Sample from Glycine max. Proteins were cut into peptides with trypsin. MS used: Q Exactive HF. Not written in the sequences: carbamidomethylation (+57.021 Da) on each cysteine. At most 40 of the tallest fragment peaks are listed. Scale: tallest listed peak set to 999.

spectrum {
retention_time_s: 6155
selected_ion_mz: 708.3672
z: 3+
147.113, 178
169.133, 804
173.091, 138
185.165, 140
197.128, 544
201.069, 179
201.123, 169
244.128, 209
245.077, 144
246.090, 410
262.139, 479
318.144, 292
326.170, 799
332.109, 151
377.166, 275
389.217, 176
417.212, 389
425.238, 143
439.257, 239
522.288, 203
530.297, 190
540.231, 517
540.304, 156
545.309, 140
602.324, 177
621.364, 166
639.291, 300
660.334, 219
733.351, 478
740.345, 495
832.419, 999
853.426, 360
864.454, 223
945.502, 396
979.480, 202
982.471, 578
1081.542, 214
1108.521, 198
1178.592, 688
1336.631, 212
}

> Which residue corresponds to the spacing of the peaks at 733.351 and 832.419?
The difference is 99.068, which corresponds to valine (V), residue mass 99.068.

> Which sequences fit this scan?
- TADKPGYVIPVEITVYDDK	99%

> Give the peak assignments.
m/z 147.11: y_1
m/z 169.13: int(PV-CO)
m/z 173.09: b_2
m/z 197.13: int(PV)
m/z 201.12: int(TV)
m/z 244.13: y_2-H2O
m/z 262.14: y_2
m/z 318.14: int(PGY)
m/z 326.17: int(PVE)
m/z 377.17: y_3
m/z 417.21: int(PGYV)
m/z 439.26: int(IPVE)
m/z 530.30: int(PGYVI)
m/z 540.23: y_4
m/z 540.30: int(PVEIT)
m/z 733.35: b_7
m/z 740.35: y_6
m/z 832.42: b_8
m/z 853.43: y_7
m/z 945.50: b_9
m/z 982.47: y_8
m/z 1081.54: y_9
m/z 1178.59: y_10